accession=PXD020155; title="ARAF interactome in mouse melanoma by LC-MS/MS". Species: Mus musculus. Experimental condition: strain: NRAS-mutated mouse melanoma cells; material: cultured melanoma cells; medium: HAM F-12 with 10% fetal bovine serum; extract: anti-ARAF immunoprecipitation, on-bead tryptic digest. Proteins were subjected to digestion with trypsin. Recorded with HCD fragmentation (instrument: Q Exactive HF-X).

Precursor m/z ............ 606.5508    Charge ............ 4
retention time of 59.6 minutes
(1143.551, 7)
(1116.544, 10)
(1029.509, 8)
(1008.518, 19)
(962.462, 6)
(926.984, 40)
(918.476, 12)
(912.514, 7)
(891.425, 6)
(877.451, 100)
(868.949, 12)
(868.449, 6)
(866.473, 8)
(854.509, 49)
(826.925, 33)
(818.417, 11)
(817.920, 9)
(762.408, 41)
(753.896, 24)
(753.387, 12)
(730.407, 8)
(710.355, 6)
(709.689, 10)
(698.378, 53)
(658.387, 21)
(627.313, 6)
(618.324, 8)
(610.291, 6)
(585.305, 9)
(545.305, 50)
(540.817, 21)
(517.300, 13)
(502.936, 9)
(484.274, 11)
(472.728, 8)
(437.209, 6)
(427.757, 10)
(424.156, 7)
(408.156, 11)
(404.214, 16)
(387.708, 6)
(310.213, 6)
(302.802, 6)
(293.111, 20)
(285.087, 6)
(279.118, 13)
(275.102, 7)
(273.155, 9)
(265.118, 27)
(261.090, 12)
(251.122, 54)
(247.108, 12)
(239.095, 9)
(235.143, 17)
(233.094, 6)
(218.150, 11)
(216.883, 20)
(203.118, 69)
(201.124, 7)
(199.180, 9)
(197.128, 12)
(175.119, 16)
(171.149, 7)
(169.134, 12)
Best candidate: FMEYVTEQWELHRLEKER - 99%
Mods: none | Monoisotopic mass: 2422.1740 Da | Error: +0.1 ppm | Explained intensity: 53% | Backbone bonds with an ion: 10 of 17 | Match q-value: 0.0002 | Precursor neutral mass: 2422.174 Da | Order taken from the database: F1-M2, W9-E10, H12-E17
Interpreted peaks: 175.119 [y1], 484.274 [y7²⁺], 540.817 [y8²⁺], 698.378 [y10²⁺], 762.408 [y11²⁺], 826.925 [y12²⁺], 877.451 [y13²⁺], 585.305 [y13³⁺], 926.984 [y14²⁺], 618.324 [y14³⁺], 1008.518 [y15²⁺], 279.118 [b2], 408.156 [b3], 753.896 [y11-NH3²⁺], 817.920 [y12-H2O²⁺], 818.417 [y12-NH3²⁺], 868.449 [y13-H2O²⁺], 918.476 [y14-NH3²⁺], 251.122 [a2], 201.124 [internal-VT], 233.094 [internal-ME-CO], 261.090 [internal-ME], 265.118 [internal-EY-CO], 275.102 [internal-EY-H2O], 293.111 [internal-EY], 424.156 [internal-MEY]